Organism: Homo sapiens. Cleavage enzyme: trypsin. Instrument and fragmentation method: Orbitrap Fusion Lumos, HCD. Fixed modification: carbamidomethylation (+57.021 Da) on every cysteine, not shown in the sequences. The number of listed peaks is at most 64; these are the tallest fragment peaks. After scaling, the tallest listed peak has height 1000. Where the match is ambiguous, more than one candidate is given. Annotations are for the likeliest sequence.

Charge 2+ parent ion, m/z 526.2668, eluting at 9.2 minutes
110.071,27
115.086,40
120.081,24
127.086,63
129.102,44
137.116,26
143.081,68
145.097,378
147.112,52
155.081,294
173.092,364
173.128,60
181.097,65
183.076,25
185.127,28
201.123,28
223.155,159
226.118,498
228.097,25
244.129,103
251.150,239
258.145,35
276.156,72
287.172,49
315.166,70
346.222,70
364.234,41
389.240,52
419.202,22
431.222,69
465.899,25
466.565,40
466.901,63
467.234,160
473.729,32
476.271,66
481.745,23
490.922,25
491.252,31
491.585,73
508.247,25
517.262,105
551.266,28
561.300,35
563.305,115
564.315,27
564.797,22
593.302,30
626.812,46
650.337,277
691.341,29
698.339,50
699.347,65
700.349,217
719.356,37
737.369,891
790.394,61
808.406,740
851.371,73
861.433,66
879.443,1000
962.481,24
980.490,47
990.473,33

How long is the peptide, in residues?
11 residues.

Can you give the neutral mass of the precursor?
1050.519 Da, calculated as (m/z − 1.00728) × 2.

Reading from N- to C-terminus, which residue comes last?
Lysine, symbol K.

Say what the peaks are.
y1 at 147.112 | y2 at 276.156 | y3 at 389.240 | y4 at 476.271 | y5 at 563.305 | y6 at 650.337 | y7 at 737.369 | y8 at 808.406 | y9 at 879.443 | y10 at 980.490 | b2 at 173.092 | b3 at 244.129 | b4 at 315.166 | y1-18 at 129.102 | y2-18 at 258.145 | y7-18 at 719.356 | y8-18 at 790.394 | y9-18 at 861.433 | y9-18^2 at 431.222 | y10-18 at 962.481 | y10-18^2 at 481.745 | b2-18 at 155.081 | b3-18 at 226.118 | a2 at 145.097 | a4 at 287.172 | precursor-18^2 at 517.262 | internal AA-28 at 115.086 | internal AA at 143.081 | internal SL-28 at 173.128 | internal SL at 201.123

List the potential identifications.
ATAASSSSLEK
Certainty: 0.99

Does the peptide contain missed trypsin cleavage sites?
Missed sites: 0.

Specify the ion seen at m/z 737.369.
m/z 737.369 is due to y7, that is, the last 7 residues (SSSSLEK), charge 1+.

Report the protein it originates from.
Actin, cytoplasmic 2 (ACTG1, P63261), residues 228 to 238; the same sequence is also encoded elsewhere (other genes: 6).